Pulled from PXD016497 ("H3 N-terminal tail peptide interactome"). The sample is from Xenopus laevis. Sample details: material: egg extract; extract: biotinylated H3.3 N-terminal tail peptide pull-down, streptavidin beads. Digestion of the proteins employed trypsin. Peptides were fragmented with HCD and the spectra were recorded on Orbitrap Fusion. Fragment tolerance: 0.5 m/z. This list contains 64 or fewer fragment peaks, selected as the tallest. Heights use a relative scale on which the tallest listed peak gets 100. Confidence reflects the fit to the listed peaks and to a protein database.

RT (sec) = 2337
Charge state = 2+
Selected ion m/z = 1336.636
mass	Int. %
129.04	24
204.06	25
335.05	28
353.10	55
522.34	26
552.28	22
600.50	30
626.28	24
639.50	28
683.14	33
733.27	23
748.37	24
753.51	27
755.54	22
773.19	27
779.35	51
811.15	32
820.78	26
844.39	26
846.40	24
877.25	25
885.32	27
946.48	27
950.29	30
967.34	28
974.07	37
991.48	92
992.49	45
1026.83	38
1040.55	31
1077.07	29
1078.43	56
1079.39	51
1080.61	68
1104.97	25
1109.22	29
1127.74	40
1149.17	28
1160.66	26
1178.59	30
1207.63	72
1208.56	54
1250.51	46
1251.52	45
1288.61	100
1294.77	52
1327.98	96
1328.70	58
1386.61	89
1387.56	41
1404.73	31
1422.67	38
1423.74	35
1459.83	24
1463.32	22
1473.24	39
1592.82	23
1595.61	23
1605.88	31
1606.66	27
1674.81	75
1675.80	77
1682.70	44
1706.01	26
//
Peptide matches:
- TNHIGHSGYLNTVTVSPDGSLCASGGK	probable, 90%
Chemical formula: C112H178N34O40S
Calculated mass: 2671.2660 Da
Backbone bonds with an ion: 10 of 26
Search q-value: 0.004
Observed mass: 2671.257 Da
Residues whose order the peaks leave open: T1-H3, I4-Y9, N11-T14, P17-D18, G19-L21, A23-G25, G26-K27
Ion assignments:
  129.04 y1-H2O
  204.06 y2
  335.05 b3-H2O
  353.10 b3
  522.34 y6
  748.37 b14++
  779.35 y9
  844.39 y18-H2O++
  950.29 b9-NH3
  967.34 b9
  991.48 y11
  992.49 y11 M+1
  1078.43 y12
  1080.61 b10
  1127.74 b22++
  1160.66 y24++
  1327.98 p-H2O++
  1592.82 y17
  1706.01 y18